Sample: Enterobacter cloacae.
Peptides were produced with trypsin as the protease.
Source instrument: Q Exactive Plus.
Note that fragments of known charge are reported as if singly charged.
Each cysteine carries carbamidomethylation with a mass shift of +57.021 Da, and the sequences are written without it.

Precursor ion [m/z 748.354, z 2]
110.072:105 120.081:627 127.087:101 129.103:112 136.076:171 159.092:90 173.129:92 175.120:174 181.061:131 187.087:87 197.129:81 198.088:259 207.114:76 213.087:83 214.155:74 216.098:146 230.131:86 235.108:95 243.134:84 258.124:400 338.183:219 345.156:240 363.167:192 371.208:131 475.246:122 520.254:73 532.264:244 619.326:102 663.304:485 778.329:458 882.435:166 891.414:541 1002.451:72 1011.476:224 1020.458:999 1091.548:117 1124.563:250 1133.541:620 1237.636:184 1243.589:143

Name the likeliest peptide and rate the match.
1. FSQIELDMGGWGR: very strong

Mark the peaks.
- imm. F, 120.08
- imm. W, 159.09
- y(1), 175.12
- internal SQ-H2O, 198.09
- a(2), 207.11
- internal SQ, 216.10
- b(2), 235.11
- internal IE, 243.13
- b(3)-H2O, 345.16
- b(3), 363.17
- y(4), 475.25
- y(5), 532.26
- y(6), 663.30
- y(7), 778.33
- y(8), 891.41
- y(9)-H2O, 1002.45
- y(9), 1020.46
- y(10), 1133.54
- y(11)-H2O, 1243.59

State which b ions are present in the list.
b2 and b3.